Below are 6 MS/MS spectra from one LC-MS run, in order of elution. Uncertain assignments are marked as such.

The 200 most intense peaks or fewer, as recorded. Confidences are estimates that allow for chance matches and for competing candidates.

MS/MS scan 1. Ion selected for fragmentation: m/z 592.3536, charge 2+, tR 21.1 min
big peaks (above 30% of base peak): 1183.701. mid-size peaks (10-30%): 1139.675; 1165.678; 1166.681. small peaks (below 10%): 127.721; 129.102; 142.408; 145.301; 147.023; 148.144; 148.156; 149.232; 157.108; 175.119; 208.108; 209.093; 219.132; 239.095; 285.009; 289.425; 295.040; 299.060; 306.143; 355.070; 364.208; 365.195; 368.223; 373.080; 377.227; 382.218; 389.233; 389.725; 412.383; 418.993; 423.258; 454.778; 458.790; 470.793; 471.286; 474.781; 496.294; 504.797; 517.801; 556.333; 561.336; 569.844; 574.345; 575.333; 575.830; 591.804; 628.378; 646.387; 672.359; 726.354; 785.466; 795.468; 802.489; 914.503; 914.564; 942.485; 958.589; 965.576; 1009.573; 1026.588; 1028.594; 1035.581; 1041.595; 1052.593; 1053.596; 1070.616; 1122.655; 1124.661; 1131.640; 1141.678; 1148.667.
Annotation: y2 +SL (219.132); y4 +LG (389.233); y6 +TR (646.387); y7 +R (802.489); y8 +R (958.589); b3 +QPR (382.218); b6 +RTR (795.468); b7++ +L (454.778); b8 +G (965.576); b9 +S (1052.593); y6-H2O (628.378); y7-NH3 (785.466); y8-H2O++ (470.793); y8-NH3++ (471.286); b2-H2O (208.108); b2-NH3 (209.093); b3-H2O (364.208); b3-NH3 (365.195); b6-NH3++ (389.725); b8-NH3++ (474.781); b9-NH3 (1035.581); b9-H2O++ (517.801); p (1183.701); b9 isotope (1053.596)
Top hit: QPRRTRLGSL
Est. probability: 0.60

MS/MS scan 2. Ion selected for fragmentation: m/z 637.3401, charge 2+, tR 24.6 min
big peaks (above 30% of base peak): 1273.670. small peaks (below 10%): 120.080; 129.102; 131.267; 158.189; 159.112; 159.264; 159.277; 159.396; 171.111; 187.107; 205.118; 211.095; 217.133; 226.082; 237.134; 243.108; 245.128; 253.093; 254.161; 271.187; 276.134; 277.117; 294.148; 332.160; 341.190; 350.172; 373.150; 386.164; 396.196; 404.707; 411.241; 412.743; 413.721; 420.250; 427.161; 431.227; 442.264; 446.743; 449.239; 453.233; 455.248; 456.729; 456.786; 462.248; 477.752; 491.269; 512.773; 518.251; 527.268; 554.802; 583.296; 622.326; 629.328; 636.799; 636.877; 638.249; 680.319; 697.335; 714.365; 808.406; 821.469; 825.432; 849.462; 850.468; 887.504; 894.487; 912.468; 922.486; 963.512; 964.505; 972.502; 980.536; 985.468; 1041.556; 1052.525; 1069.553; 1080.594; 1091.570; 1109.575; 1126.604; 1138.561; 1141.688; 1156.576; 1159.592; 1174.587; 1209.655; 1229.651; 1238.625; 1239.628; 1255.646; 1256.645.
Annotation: y2 +SV (205.118); y4 +PF (449.239); b3 +SPR (341.190); b5 +NQ (583.296); b6 +N (697.335); b7 +K (825.432); b8 +P (922.486); b9 +F (1069.553); b10 +S (1156.576); y2-H2O (187.107); y4-H2O (431.227); b7-NH3 (808.406); b7-NH3++ (404.707); b8-NH3++ (453.233); b9-NH3 (1052.525); a8 (894.487); a9 (1041.556); p (1273.670); immonium F (120.080)
Top hit: SPRNQNKPFSV
Est. probability: 0.90
Modified residues: none; Molecular formula: C55H88N18O17; Error: +6.4 ppm; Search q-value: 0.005; Source protein: Transcriptional adapter 3 (TADA3, O75528)

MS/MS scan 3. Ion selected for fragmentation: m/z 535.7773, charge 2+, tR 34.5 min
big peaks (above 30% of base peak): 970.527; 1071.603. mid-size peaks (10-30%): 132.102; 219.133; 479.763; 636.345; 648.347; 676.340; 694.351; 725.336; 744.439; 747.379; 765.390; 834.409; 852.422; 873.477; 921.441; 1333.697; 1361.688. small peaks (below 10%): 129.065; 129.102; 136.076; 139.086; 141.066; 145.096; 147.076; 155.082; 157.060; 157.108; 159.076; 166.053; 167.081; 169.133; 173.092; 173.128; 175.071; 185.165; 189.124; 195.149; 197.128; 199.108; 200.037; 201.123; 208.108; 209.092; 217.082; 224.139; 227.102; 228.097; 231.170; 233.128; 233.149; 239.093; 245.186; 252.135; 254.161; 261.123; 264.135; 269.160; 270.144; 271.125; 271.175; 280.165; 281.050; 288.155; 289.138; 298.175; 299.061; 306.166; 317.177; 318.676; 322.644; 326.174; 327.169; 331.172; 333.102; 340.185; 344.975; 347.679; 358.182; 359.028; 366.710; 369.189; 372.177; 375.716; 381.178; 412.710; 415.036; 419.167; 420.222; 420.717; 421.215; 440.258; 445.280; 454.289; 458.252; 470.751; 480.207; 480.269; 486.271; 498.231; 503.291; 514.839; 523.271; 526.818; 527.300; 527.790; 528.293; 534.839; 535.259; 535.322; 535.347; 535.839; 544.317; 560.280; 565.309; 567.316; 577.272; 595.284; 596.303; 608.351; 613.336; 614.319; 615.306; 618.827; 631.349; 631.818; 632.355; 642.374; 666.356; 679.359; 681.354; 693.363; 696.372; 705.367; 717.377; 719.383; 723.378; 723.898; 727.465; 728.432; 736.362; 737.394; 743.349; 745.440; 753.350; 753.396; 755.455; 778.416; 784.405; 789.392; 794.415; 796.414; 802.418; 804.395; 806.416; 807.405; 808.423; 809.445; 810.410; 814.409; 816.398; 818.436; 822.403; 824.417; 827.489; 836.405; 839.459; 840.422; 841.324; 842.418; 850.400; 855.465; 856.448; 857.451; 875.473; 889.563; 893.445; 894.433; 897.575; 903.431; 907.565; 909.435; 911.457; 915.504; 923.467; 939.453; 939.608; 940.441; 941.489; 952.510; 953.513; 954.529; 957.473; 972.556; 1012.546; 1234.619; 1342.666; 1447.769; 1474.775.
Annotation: y1 +L (132.102); y2 +S (219.133); y3 +S (306.166); b2 +EP (227.102); b4 +RD (498.231); b5 +P (595.284); b6 +V (694.351); b6++ (347.679); b7 +A (765.390); b8 +S (852.422); b9 +S (939.453); y2-H2O (201.123); y3-H2O (288.155); b2-H2O (209.092); b5-H2O (577.272); b5-H2O++ (289.138); b6-H2O (676.340); b7-H2O (747.379); b8-H2O (834.409); b9-H2O (921.441); a2 (199.108); a6 (666.356); a7 (737.394); a9 (911.457); int. PRD (369.189); int. PRDPV (565.309); int. PRDPVA (636.345)
Top hit: EPRDPVASSL
Est. probability: 0.99
Modified residues: none; Molecular formula: C45H75N13O17; Error: -0.3 ppm; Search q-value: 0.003; Source protein: Multiple inositol polyphosphate phosphatase 1 (MINPP1, Q9UNW1)

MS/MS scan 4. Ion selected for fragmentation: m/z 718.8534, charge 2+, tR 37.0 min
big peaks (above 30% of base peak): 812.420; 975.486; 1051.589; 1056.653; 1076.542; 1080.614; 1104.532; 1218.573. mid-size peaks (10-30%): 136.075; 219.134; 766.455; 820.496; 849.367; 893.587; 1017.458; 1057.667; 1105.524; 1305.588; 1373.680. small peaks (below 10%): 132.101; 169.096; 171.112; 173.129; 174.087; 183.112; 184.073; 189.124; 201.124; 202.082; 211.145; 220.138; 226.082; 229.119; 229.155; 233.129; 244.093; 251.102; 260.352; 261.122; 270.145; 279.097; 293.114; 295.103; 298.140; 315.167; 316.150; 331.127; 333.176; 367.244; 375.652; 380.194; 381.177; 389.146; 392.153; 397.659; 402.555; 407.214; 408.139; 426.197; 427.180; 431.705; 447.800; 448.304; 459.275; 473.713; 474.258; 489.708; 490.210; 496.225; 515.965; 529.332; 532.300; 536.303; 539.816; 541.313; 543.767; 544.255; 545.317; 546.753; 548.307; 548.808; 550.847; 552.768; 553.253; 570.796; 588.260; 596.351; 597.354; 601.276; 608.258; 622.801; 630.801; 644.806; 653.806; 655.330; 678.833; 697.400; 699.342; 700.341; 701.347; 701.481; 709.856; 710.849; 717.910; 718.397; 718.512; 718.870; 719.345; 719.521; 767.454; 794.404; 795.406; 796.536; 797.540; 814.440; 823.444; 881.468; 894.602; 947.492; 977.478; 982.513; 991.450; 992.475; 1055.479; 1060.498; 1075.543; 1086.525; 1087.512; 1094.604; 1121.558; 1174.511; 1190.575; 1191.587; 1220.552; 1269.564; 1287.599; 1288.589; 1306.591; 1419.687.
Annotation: y1 +L (132.101); y2 +S (219.134); y3 +N (333.176); b2 +LP (211.145); b3 +R (367.244); b5 +TQ (596.351); b6 +T (697.400); b7 +D (812.420); b8 +Y (975.486); b9 +E (1104.532); b9++ (552.768); b10 +N (1218.573); y2-H2O (201.124); y3-H2O (315.167); y3-NH3 (316.150); y5-NH3 (608.258); y11-NH3++ (653.806); b9-H2O (1086.525); b9-NH3 (1087.512); b9-H2O++ (543.767); b9-NH3++ (544.255); b10-NH3++ (601.276); b11-H2O (1287.599); a8 (947.492); a9 (1076.542); a10 (1190.575); p-H2O++ (709.856); int. DYE (408.139); int. PRTQTD (699.342); immonium Y (136.075); y2 isotope (220.138); b5 isotope (597.354); int. PRTQTD isotope (700.341); a10 isotope (1191.587)
Top hit: LPRTQTDYENSL
Est. probability: 0.99
Modified residues: none; Molecular formula: C61H97N17O23; Error: -1.4 ppm; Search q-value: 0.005; Source protein: Anoctamin-6 (ANO6, Q4KMQ2)

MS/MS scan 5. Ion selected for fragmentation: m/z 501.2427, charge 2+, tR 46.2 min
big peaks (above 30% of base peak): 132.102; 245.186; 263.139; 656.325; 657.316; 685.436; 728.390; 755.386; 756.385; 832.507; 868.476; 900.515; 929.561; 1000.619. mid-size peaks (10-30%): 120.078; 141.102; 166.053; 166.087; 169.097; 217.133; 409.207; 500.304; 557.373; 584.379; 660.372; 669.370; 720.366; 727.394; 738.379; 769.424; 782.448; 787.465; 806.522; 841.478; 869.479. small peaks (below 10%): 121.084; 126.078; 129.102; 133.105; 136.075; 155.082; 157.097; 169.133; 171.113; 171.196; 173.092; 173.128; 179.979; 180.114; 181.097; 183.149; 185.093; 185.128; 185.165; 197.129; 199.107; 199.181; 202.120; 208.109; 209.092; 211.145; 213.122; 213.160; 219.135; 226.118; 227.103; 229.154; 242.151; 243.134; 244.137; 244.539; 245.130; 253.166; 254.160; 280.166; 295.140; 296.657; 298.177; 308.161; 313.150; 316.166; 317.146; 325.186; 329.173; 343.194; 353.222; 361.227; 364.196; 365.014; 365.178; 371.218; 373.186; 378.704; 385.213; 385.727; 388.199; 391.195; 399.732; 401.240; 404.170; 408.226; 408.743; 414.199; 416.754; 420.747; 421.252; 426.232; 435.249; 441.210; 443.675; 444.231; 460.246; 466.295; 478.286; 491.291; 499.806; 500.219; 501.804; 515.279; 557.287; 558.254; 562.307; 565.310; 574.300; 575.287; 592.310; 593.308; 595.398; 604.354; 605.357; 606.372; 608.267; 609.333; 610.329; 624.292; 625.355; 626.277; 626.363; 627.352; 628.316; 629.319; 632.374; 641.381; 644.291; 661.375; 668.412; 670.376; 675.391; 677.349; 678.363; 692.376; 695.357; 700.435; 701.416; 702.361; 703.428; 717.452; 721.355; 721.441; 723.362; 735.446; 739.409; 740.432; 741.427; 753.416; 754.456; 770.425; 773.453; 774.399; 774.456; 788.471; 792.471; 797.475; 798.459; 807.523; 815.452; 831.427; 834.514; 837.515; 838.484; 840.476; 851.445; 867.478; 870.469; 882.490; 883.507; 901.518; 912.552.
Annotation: none made
Top hit: unassigned

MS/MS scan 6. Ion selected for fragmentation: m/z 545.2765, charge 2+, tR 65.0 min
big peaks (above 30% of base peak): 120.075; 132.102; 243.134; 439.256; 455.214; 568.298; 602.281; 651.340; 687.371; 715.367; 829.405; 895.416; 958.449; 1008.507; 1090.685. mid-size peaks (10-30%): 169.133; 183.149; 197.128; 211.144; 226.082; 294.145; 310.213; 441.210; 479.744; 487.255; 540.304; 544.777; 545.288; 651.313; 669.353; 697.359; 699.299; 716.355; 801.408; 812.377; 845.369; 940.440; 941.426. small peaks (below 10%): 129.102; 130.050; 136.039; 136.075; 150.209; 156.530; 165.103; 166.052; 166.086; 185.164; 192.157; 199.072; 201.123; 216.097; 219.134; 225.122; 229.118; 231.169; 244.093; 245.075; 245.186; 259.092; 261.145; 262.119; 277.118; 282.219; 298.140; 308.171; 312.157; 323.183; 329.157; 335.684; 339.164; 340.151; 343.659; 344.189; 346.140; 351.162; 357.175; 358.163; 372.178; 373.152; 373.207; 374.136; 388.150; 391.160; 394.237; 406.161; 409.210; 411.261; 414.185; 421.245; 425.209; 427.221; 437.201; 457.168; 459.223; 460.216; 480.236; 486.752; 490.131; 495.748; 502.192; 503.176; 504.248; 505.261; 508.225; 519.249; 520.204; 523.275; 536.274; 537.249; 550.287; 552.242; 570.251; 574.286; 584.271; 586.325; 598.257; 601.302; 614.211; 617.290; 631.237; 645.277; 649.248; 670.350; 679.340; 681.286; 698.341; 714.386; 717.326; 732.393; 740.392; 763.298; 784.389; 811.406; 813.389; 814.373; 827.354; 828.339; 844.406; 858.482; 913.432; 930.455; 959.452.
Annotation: none made
Top hit: unassigned

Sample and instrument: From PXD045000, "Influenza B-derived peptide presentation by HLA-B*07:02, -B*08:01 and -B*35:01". Taxonomy: Homo sapiens. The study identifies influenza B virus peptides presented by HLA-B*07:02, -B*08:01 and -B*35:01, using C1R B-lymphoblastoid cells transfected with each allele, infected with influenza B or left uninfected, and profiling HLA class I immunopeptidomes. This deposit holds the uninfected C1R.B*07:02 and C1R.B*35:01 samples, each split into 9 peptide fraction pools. Cryomilled cell lysis, HLA-I immunoaffinity purification with W6/32, acid elution, RP-HPLC fractionation pooled into 9 pools, iRT peptides spiked; DDA LC-MS/MS on Q Exactive Plus. The sample: strain: C1R.B*07:02; material: B-lymphoblastoid cells; genotype: transfected with HLA-B*07:02; treatment: uninfected; extract: HLA class I peptides immunopurified with W6/32 antibody; fraction: pool 3. These are peptides measured without any protease digest.